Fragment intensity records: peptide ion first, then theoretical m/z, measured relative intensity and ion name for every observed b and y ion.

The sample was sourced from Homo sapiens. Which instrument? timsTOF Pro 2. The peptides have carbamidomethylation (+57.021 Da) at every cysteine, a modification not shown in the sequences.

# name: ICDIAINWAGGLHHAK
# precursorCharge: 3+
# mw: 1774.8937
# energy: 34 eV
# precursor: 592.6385
274.12, 0.681 (b2)
355.21, 0.496 (y3)
389.15, 0.580 (b3)
492.27, 0.840 (y4)
502.23, 0.756 (b4)
573.27, 0.933 (b5)
602.32, 0.714 (y11²⁺)
605.35, 0.420 (y5)
637.84, 0.798 (y12²⁺)
662.37, 0.563 (y6)
686.35, 0.496 (b6)
719.39, 0.403 (y7)
751.90, 0.647 (y14²⁺)
790.43, 1.000 (y8)
800.40, 0.328 (b7)
831.91, 0.580 (y15²⁺)
976.51, 0.412 (y9)
986.48, 0.471 (b8)
1090.55, 0.302 (y10)
1203.64, 0.983 (y11)
1274.68, 0.328 (y12)

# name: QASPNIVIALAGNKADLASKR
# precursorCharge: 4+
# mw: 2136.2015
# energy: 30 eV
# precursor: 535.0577
390.25, 0.466 (y3)
461.28, 0.374 (y4)
498.23, 0.288 (b5)
501.79, 0.491 (y9²⁺)
530.30, 0.595 (y10²⁺)
565.82, 0.656 (y11²⁺)
574.37, 0.123 (y5)
611.31, 0.767 (b6)
622.36, 0.497 (y12²⁺)
657.88, 0.797 (y13²⁺)
689.39, 0.399 (y6)
689.40, 0.797 (b14²⁺)
710.38, 0.337 (b7)
714.42, 1.000 (y14²⁺)
760.43, 0.239 (y7)
763.95, 0.472 (y15²⁺)
820.50, 0.399 (y16²⁺)
877.52, 0.448 (y17²⁺)
888.53, 0.178 (y8)
894.50, 0.503 (b9)
1059.59, 0.423 (y10)
1130.63, 0.227 (y11)
1243.71, 0.319 (y12)

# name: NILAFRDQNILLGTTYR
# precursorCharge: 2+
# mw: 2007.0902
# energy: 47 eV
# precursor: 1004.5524
597.30, 0.130 (y5)
823.47, 0.319 (y7)
830.45, 0.652 (b7)
958.51, 0.783 (b8)
1178.65, 1.000 (y10)
1185.64, 0.536 (b10)

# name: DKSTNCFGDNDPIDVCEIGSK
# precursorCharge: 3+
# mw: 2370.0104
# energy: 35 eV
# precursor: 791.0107
559.28, 0.754 (y10²⁺)
570.22, 0.546 (b10²⁺)
673.82, 0.600 (y12²⁺)
676.26, 1.000 (b12²⁺)
693.32, 0.762 (y6)
731.33, 0.438 (y13²⁺)
732.81, 0.769 (b13²⁺)
790.32, 0.631 (b14²⁺)
792.39, 0.969 (y7)
907.42, 0.354 (y8)
910.37, 0.777 (b8)
1020.50, 0.392 (y9)
1117.56, 0.200 (y10)
1139.44, 0.185 (b10)
1254.47, 0.246 (b11)
1461.65, 0.077 (y13)

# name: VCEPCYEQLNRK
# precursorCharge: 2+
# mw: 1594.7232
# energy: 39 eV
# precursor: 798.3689
389.15, 1.000 (b3)
417.26, 0.561 (y3)
486.20, 0.694 (b4)
658.40, 0.633 (y5)
787.44, 0.837 (y6)
950.51, 0.786 (y7)
1110.54, 0.235 (y8)
1179.48, 0.316 (b9)
1207.59, 0.255 (y9)
1336.63, 0.521 (y10)

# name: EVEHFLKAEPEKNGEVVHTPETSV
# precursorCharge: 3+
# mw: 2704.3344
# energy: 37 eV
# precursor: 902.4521
358.16, 0.363 (b3)
495.22, 0.585 (b4)
532.26, 0.459 (y5)
633.31, 0.504 (y6)
634.81, 0.570 (y12²⁺)
719.37, 0.193 (b12²⁺)
755.37, 0.645 (b6)
770.37, 0.415 (y7)
776.39, 0.467 (b13²⁺)
811.90, 0.593 (y15²⁺)
869.43, 1.000 (b15²⁺)
883.47, 0.541 (b7)
954.50, 0.185 (b8)
968.49, 0.541 (b17²⁺)
968.50, 0.467 (y9)
1032.53, 0.755 (y19²⁺)
1087.55, 0.474 (b19²⁺)
1106.07, 0.267 (y20²⁺)
1174.60, 0.519 (y21²⁺)
1200.60, 0.593 (b21²⁺)
1309.64, 0.504 (b11)

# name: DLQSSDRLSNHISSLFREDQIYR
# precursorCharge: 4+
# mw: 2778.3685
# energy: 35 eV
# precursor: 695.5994
229.12, 0.320 (b2)
338.18, 0.227 (y2)
357.18, 0.203 (b3)
444.21, 0.080 (b4)
451.27, 0.237 (y3)
501.75, 0.143 (b9²⁺)
558.77, 0.423 (b10²⁺)
563.79, 0.287 (y8²⁺)
579.32, 0.403 (y4)
620.33, 0.183 (y9²⁺)
627.30, 0.497 (b11²⁺)
646.27, 0.317 (b6)
663.84, 0.557 (y10²⁺)
683.84, 0.517 (b12²⁺)
694.35, 0.213 (y5)
707.36, 1.000 (y11²⁺)
727.36, 0.230 (b13²⁺)
763.90, 0.820 (y12²⁺)
823.39, 0.033 (y6)
827.41, 0.263 (b15²⁺)
832.43, 0.263 (y13²⁺)
889.45, 0.157 (y14²⁺)
915.45, 0.030 (b8)
932.97, 0.227 (y15²⁺)
979.00, 0.413 (b17²⁺)
989.51, 0.033 (y16²⁺)
1002.49, 0.193 (b9)
1116.53, 0.590 (b10)
1253.59, 0.177 (b11)

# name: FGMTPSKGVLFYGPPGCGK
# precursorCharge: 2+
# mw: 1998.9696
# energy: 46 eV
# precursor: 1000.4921
421.19, 0.886 (y4)
437.19, 0.924 (b4)
518.24, 1.000 (y5)
615.29, 0.228 (y6)
621.27, 0.785 (b6)
672.31, 0.607 (y7)
749.37, 0.443 (b7)
806.39, 0.747 (b8)
835.38, 0.912 (y8)
905.45, 0.734 (b9)
982.45, 0.266 (y9)
1018.54, 0.127 (b10)
1095.53, 0.506 (y10)
1165.61, 0.253 (b11)
1194.60, 0.240 (y11)
1251.62, 0.392 (y12)
1328.67, 0.861 (b12)
1563.80, 0.253 (y15)
1579.80, 0.684 (b15)

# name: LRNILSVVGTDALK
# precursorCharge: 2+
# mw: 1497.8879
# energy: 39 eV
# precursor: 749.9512
446.26, 0.855 (y4)
604.33, 0.726 (y6)
796.50, 1.000 (b7)
895.57, 0.306 (b8)
1352.79, 0.807 (b13)

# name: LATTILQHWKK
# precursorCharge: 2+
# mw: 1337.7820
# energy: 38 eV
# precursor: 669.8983
275.21, 0.620 (y2)
387.22, 0.349 (b4)
461.29, 0.385 (y3)
500.31, 0.443 (b5)
598.35, 0.453 (y4)
613.39, 0.094 (b6)
726.40, 0.818 (y5)
741.45, 0.146 (b7)
839.49, 1.000 (y6)
878.51, 0.276 (b8)
952.57, 0.406 (y7)
1053.62, 0.333 (y8)
1064.59, 0.297 (b9)
1154.67, 0.245 (y9)
1192.68, 0.307 (b10)
1225.71, 0.432 (y10)

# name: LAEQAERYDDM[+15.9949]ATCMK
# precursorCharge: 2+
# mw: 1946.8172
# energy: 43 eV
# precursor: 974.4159
314.17, 0.383 (b3)
539.23, 1.000 (y4)
642.31, 0.950 (b6)
757.30, 0.850 (y6)
872.33, 0.783 (y7)
1076.50, 0.833 (b9)
1191.53, 0.783 (b10)

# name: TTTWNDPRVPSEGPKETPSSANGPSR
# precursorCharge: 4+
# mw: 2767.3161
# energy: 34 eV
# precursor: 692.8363
344.67, 0.916 (y7²⁺)
359.20, 0.618 (y3)
388.19, 0.458 (y8²⁺)
416.23, 0.588 (y4)
436.71, 0.550 (y9²⁺)
486.73, 1.000 (b8²⁺)
487.24, 0.626 (y10²⁺)
530.27, 0.458 (y5)
601.31, 0.427 (y6)
628.31, 0.435 (b11²⁺)
688.34, 0.573 (y7)
692.83, 0.733 (b12²⁺)
692.84, 0.542 (y14²⁺)
719.30, 0.824 (b6)
833.91, 0.550 (b15²⁺)
872.42, 0.611 (y9)
898.94, 0.580 (y18²⁺)
973.47, 0.458 (y10)
1102.51, 0.511 (y11)
1255.61, 0.496 (b11)